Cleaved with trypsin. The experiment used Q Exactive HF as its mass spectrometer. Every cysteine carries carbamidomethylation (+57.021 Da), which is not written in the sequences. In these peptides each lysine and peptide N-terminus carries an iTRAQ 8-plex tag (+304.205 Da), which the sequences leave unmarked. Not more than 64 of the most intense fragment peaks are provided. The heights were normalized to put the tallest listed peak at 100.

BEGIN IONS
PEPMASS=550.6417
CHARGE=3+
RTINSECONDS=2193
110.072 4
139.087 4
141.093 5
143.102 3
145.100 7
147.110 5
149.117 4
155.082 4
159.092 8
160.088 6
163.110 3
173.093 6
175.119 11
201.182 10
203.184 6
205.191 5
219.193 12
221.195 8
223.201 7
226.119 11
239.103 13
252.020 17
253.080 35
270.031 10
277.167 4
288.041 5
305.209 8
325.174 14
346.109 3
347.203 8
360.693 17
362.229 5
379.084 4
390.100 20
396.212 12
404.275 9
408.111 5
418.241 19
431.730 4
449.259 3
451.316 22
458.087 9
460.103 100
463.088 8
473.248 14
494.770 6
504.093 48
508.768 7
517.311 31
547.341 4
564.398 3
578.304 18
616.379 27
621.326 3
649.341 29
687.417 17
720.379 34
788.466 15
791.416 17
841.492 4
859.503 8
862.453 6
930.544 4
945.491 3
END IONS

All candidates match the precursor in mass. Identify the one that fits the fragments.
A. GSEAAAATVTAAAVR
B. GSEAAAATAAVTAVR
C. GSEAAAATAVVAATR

C, GSEAAAATAVVAATR.

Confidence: secure
Peak assignments:
mz,ion
175.12,y1
347.20,y3
362.23,b1
418.24,y4
449.26,b2
517.31,y5
578.30,b3
616.38,y6
649.34,b4
687.42,y7
720.38,b5
788.47,y8
791.42,b6
841.49,y9-H2O
859.50,y9
862.45,b7
930.54,y10
945.49,b8-H2O